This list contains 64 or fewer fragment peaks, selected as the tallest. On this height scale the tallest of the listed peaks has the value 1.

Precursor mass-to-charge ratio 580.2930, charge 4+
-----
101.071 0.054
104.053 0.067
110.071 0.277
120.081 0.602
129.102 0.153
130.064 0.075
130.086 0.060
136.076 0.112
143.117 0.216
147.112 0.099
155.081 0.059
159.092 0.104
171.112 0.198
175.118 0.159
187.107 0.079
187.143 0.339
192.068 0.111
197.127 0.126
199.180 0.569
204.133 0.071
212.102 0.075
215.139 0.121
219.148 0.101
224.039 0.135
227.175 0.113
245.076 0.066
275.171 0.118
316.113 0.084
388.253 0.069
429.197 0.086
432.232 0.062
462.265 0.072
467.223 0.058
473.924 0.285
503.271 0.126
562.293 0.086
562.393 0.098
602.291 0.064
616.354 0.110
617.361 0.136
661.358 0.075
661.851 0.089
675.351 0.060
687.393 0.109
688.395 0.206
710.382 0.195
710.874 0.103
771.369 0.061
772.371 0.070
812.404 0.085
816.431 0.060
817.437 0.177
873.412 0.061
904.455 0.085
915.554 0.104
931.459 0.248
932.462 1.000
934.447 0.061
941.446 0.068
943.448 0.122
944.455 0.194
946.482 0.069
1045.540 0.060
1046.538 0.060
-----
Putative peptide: [Gln->pyro-Glu]-QLLSHVWGPNYVEHSHYLR (0.99)
Theoretical neutral mass: 2317.1392 Da
Precursor error: +1.6 ppm
Share of listed intensity explained: 16%
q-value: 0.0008
Neutral mass: 2317.143 Da
Peak assignments:
101.071 → imm(Q)
110.071 → imm(H)
136.076 → imm(Y)
159.092 → imm(W)
175.118 → y1
197.127 → a2
562.293 → b5
602.291 → y9(2+)
661.358 → b6
675.351 → y5
812.404 → y6
904.455 → b8
934.447 → b16(2+)
941.446 → y7

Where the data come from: Cleaved with trypsin. MS/MS acquired on Q Exactive HF.